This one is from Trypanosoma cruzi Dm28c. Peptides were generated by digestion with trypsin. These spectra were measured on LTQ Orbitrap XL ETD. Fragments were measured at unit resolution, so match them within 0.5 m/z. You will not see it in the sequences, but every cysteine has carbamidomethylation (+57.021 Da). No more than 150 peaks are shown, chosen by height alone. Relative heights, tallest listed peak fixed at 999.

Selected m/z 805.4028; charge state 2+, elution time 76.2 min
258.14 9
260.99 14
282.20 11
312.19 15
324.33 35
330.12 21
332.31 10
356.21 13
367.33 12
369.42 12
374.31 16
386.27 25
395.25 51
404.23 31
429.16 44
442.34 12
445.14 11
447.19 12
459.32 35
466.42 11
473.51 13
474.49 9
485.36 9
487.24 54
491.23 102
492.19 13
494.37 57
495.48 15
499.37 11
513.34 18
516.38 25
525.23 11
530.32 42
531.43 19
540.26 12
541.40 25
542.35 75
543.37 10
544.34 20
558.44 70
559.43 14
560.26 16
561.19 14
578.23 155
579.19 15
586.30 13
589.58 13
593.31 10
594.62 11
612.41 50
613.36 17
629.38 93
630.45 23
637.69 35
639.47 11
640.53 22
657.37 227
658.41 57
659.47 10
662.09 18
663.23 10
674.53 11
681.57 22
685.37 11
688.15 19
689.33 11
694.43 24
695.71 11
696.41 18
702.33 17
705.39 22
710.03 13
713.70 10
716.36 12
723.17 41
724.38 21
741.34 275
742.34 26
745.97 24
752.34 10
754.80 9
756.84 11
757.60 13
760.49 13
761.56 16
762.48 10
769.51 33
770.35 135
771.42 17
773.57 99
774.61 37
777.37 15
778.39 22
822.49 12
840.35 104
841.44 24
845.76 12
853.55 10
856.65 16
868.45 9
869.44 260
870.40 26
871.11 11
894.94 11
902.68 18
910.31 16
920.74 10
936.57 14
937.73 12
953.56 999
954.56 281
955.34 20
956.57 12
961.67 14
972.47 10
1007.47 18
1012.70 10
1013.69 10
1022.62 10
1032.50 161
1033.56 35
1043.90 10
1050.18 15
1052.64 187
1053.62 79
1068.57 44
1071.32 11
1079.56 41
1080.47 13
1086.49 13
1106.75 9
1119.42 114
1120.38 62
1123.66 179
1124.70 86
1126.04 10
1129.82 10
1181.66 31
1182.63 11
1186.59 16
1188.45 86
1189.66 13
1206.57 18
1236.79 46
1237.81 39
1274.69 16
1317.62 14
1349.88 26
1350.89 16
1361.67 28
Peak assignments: y3 +EQK (404.23), y4 +S (491.23), y5 +S (578.23), y6 +Y (741.34), y7 +V (840.35), y8 +L (953.56), y9 +D (1068.57), y10 +L (1181.66), y12 2+ +EV (705.39), b3 +(fo)-ATE (330.12), b4 +V (429.16), b5 +L (542.35), b6 +D (657.37), b7 +L (770.35), b8 +V (869.44), b9 +Y (1032.50), b10 +S (1119.42), y3-H2O (386.27), b11-H2O (1188.45), a6 (629.38), y4 isotope (492.19), b5 isotope (543.37), y5 isotope (579.19), b6 isotope (658.41), b7 isotope (771.42), b8 isotope (870.40), y8 isotope (954.56), b9 isotope (1033.56), b10 isotope (1120.38), y10 isotope (1182.63)
Rank 1: (fo)-ATEVLDLVYSSEQK
Confidence in the match: 0.85
PTMs: formylation on the N-terminus
Formula: C70H112N16O27
Theoretical neutral mass: 1608.7883 Da
Precursor mass error: +1.7 ppm
Intensity explained: 56%
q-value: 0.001
Protein: Importin N-terminal domain-containing protein (TCDM_07317, V5BAA2)
Organism: Trypanosoma cruzi